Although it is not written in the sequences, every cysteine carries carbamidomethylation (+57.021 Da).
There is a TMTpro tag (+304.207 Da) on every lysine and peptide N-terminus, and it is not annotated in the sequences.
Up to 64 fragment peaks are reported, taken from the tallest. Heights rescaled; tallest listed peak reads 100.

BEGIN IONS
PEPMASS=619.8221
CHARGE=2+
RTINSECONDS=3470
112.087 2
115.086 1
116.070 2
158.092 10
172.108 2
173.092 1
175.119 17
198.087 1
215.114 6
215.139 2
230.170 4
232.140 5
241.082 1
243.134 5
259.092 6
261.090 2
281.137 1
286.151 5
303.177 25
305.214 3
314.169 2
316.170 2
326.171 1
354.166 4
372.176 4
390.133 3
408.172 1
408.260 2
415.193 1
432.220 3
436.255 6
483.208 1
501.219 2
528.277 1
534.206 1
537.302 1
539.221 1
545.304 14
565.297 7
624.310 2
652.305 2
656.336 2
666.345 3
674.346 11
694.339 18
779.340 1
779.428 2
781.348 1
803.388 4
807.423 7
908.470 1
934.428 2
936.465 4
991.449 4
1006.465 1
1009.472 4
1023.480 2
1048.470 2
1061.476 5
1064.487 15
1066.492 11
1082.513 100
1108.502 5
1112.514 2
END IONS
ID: MEELEAGR [near certain, 99%]
Elemental formula: C45[13C]7H88N12[15N]2O18S
Calculated monoisotopic mass: 1237.6297 Da
Precursor error: -0.1 ppm
Share of listed intensity explained: 50%
Backbone bonds with an ion: 7 of 7
Protein: Galactokinase (Galk1, Q9R0N0)
Residues: 260-267
Protein's organism: Mus musculus
Order not shown by the fragments: none
Annotation: 112.087 (Imm-R-NH3); 158.092 (y1-NH3+); 175.119 (y1+); 215.114 (y2-NH3+); 215.139 (internal EL-CO); 232.140 (y2+); 241.082 (internal EE-H2O); 243.134 (internal EL); 259.092 (internal EE); 286.151 (y3-NH3+); 303.177 (y3+); 305.214 (intact tag); 314.169 (internal LEA); 354.166 (internal EEL-H2O); 372.176 (internal EEL); 408.260 (a1+); 415.193 (y4-NH3+); 432.220 (y4+); 436.255 (b1+); 501.219 (internal EELE); 528.277 (y5-NH3+); 537.302 (a2+); 545.304 (y5+); 565.297 (b2+); 656.336 (y6-H2O+); 666.345 (a3+); 674.346 (y6+); 694.339 (b3+); 779.428 (a4+); 803.388 (y7+); 807.423 (b4+); 908.470 (a5+); 936.465 (b5+)

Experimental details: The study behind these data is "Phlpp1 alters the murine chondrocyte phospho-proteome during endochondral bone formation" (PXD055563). The biological source of the sample is Mus musculus. Sample details: material: chondrocytes; extract: total protein (unenriched); fraction: 01. The digestion used trypsin. Note that the instrument was Orbitrap Fusion Lumos.